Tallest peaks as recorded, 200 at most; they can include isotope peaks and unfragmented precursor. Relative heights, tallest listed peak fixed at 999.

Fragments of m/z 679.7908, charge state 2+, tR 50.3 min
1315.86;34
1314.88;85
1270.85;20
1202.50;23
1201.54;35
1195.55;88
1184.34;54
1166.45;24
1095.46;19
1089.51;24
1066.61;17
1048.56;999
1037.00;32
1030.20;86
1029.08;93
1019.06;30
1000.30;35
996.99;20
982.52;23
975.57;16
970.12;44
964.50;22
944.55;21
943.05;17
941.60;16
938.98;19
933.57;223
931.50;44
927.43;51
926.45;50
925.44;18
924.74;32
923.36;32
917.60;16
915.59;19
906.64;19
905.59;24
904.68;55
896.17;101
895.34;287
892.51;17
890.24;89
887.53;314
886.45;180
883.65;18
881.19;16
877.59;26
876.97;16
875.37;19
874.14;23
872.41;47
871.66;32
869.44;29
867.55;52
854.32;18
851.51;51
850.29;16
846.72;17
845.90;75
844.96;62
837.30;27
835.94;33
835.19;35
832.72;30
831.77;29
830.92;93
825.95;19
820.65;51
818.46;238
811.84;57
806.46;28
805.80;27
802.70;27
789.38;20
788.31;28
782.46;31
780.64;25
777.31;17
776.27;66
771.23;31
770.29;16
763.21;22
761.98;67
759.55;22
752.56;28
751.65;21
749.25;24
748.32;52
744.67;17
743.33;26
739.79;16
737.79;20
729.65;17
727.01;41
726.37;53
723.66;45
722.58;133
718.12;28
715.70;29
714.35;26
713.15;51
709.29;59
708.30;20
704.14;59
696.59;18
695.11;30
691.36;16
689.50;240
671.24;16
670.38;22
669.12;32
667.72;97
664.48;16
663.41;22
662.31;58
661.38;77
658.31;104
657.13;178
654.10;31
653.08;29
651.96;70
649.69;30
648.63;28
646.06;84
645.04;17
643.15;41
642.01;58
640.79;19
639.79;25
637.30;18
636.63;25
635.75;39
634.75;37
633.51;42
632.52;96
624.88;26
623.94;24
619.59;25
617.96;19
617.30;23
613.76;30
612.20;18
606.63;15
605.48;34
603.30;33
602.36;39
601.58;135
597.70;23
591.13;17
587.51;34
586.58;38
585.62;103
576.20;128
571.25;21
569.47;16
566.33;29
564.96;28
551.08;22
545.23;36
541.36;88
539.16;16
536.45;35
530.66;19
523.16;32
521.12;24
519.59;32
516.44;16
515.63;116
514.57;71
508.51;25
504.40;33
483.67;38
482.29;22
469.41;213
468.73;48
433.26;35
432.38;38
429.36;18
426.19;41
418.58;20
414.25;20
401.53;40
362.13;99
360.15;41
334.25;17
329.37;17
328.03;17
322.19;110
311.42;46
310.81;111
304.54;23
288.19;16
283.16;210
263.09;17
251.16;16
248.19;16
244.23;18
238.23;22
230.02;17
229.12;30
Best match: YFDDEGYFFR
P(correct): 0.99
Also possible: none found
Modifications: none
Monoisotopic mass: 1357.5615 Da
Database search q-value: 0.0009
Peak labels: 283.16 a2, 322.19 y2, 426.19 b3, 469.41 y3, 541.36 b4, 632.52 y4, 633.51 y4 iso1, 670.38 b5, 689.50 y5, 818.46 y6, 872.41 b7-H2O, 890.24 b7, 933.57 y7, 1048.56 y8, 1195.55 y9

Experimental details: Protease used: trypsin. Peptides were fragmented with CID. Fragment masses are of low resolution, good to about 0.5 m/z.